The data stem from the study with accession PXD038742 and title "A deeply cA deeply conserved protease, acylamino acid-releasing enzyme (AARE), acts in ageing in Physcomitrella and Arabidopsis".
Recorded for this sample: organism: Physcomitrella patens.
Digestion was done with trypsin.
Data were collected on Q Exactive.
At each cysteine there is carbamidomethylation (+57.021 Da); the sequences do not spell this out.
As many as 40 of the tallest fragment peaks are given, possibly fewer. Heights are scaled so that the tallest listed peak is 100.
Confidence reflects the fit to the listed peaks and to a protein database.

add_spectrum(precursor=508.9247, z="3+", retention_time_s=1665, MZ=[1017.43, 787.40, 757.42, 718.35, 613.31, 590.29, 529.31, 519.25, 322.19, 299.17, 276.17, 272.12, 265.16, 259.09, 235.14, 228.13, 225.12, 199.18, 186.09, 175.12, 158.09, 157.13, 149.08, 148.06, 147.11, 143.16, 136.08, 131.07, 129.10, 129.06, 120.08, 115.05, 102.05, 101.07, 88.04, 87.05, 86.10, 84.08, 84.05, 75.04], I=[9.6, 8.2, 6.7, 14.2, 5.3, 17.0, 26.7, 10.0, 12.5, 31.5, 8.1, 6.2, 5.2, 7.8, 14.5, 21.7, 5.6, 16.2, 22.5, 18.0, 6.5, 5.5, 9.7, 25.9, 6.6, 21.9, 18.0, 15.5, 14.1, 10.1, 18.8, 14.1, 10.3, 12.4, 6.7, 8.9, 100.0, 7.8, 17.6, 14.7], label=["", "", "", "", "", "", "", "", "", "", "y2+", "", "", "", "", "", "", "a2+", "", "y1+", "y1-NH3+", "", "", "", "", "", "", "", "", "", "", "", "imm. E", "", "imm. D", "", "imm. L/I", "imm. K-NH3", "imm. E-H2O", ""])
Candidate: ILTSTVDM(+15.99)KDETR (0.60)
Measured neutral mass: 1523.752 Da